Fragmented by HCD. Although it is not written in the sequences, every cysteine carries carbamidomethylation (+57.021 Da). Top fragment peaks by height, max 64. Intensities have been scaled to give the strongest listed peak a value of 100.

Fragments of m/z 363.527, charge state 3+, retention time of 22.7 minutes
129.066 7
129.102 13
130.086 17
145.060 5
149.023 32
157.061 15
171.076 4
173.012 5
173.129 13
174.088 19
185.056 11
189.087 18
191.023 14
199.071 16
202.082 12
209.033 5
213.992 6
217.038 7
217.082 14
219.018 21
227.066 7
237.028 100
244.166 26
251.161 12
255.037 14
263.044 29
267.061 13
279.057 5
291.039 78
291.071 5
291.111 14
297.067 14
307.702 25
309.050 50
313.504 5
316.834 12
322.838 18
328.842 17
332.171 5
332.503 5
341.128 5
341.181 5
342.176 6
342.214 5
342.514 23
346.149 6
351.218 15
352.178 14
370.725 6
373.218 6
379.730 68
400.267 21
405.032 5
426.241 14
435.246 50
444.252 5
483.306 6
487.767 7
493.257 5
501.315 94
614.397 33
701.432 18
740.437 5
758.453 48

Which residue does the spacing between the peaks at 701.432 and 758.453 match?
The separation is 57.021, consistent with glycine (G) at residue mass 57.021.

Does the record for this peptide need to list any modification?
No, there is none to report.

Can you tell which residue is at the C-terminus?
It is lysine (K).

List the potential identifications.
NSEGSLTRPK
Assignment confidence: secure, 99%
Not ruled out: none close

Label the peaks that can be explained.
[(129.102, "y1-H2O"), (130.086, "y1-NH3"), (145.060, "int GS"), (174.088, "a2"), (185.056, "b2-NH3"), (189.087, "int SE-CO"), (199.071, "int SE-H2O"), (202.082, "b2"), (217.082, "int SE"), (244.166, "y2"), (251.161, "y4 2+"), (307.702, "y5 2+"), (342.214, "y6-H2O 2+"), (351.218, "y6 2+"), (370.725, "y7-H2O 2+"), (379.730, "y7 2+"), (400.267, "y3"), (435.246, "y8-H2O 2+"), (444.252, "y8 2+"), (483.306, "y4-H2O"), (487.767, "y9 2+"), (501.315, "y4"), (614.397, "y5"), (701.432, "y6"), (740.437, "y7-H2O"), (758.453, "y7")]

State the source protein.
Complexin-1 (CPLX1, O14810), residues 89 to 98.

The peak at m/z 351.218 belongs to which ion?
The peak at m/z 351.218 is the ion y6 2+, which here means the last 6 residues (SLTRPK), charge 2+.